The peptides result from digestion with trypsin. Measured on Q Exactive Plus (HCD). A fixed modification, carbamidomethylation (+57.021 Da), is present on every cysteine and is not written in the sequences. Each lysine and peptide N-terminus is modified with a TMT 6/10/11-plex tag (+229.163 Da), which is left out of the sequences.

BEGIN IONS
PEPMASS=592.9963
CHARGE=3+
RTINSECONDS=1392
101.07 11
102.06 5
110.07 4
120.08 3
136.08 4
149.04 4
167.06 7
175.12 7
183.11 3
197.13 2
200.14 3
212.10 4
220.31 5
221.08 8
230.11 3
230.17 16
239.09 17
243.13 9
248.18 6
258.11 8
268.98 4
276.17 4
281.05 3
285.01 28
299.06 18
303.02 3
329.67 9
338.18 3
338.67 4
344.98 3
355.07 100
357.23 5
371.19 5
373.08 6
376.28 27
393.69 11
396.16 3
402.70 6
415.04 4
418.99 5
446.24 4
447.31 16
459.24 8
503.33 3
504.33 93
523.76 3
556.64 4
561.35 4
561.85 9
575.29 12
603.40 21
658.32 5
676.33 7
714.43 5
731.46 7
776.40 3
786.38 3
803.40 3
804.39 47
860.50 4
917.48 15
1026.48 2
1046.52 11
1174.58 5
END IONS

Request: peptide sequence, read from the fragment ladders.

The neutral mass calculated from the precursor m/z 592.9963 and charge 3+ is 1775.967 Da.

Stepping through the y ions from the C-terminus, beginning from water plus a proton (19.018):
y1 376.28: +357.26 = K(+229.16)
y2 447.31: +71.03 = A
y3 504.33: +57.02 = G
y4 603.40: +99.07 = V
y5 731.46: +128.06 = Q
y6 860.50: +129.04 = E
From the final y ion to the full peptide (MH+): 916.47 = a gap of unknown composition

b ladder from the N-terminus, baseline proton = 1.007:
b2 446.24: +445.23 = possibly D + T, or E + S, after taking off the terminal +229.16
b3 575.29: +129.05 = E
b4 676.33: +101.04 = T
b5 804.39: +128.06 = Q
b6 917.48: +113.09 = L/I
b7 1046.52: +129.04 = E
b8 1174.58: +128.06 = Q

The steps fix {445.23}ETQLEQVGAK, where a mass stands for residues that they leave open. Read L as L or I.

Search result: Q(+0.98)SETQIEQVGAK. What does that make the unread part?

Gap 445.23 -> (+229.16)-Q(+0.98)S (445.238)
Total: 1775.967 Da calculated, 1775.967 Da from the precursor.

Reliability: confident, 98%
Annotated peaks: 376.28 [y1], 447.31 [y2], 504.33 [y3], 603.40 [y4], 731.46 [y5], 860.50 [y6], 446.24 [b2], 575.29 [b3], 676.33 [b4], 804.39 [b5], 917.48 [b6], 1046.52 [b7], 1174.58 [b8], 714.43 [y5-NH3], 658.32 [b4-H2O], 786.38 [b5-H2O], 776.40 [a5], 212.10 [internal TQ-H2O], 230.11 [internal TQ], 243.13 [internal IE], 258.11 [internal EQ], 371.19 [internal QIE], 101.07 [imm. Q], 102.06 [imm. E], 230.17 [cleaved tag]